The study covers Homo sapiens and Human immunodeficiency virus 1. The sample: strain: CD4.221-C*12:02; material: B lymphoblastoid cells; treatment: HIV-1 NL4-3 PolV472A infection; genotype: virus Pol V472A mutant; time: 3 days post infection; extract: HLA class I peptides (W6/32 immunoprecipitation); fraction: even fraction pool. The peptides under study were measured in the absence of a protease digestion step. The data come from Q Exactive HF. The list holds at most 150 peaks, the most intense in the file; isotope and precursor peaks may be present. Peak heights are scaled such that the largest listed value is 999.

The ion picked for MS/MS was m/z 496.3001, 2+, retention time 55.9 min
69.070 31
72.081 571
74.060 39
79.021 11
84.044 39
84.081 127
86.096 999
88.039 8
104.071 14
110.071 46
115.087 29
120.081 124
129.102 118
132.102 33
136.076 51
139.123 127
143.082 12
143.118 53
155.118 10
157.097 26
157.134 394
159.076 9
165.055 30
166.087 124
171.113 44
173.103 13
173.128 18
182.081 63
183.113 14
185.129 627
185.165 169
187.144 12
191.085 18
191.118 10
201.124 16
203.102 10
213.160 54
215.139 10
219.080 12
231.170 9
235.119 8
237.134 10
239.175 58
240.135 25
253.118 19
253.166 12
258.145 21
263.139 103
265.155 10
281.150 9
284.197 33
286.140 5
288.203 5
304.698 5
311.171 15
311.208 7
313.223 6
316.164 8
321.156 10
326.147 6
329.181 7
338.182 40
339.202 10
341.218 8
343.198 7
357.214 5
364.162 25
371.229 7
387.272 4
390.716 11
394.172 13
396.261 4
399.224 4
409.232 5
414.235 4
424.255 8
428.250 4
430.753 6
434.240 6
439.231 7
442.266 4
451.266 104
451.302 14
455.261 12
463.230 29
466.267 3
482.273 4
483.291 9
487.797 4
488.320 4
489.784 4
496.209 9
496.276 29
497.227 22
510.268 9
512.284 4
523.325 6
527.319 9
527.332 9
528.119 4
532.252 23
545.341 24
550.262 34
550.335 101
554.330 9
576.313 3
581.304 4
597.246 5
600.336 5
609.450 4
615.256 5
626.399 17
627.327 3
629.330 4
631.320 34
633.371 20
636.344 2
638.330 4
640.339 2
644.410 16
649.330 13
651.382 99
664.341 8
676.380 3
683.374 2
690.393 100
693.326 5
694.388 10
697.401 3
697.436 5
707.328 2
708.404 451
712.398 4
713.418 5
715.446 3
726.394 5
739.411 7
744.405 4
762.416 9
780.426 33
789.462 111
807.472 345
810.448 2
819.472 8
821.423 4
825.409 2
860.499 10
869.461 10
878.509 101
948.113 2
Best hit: IAVGTVIRY
Assignment confidence: 99%
PTMs: none
Elemental formula: C46H78N12O12
Calculated monoisotopic mass: 990.5862 Da
Order taken from the database: none
Fragment matches: 182.081 = y1 +Y, 338.182 = y2 +R, 451.266 = y3 +I, 550.335 = y4 +V, 651.382 = y5 +T, 708.404 = y6 +G, 807.472 = y7 +V, 878.509 = y8 +A, 185.129 = b2 +IA, 284.197 = b3 +V, 341.218 = b4 +G, 442.266 = b5 +T, 321.156 = y2-17, 434.240 = y3-17, 633.371 = y5-18, 690.393 = y6-18, 789.462 = y7-18, 860.499 = y8-18, 430.753 = y8-18(2+), 424.255 = b5-18, 523.325 = b6-18, 157.134 = a2, 313.223 = a4, 129.102 = int. VG-28, 143.118 = int. AV-28, 157.097 = int. VG, 159.076 = int. GT, 171.113 = int. AV, 173.128 = int. TV-28, 183.113 = int. TV-18, 185.165 = int. VI-28, 201.124 = int. TV, 213.160 = int. VI, 240.135 = int. VGT-18, 258.145 = int. VGT, 329.181 = int. AVGT, 357.214 = int. VGTV, 371.229 = int. GTVI, 72.081 = V immonium, 74.060 = T immonium, 86.096 = L/I immonium, 136.076 = Y immonium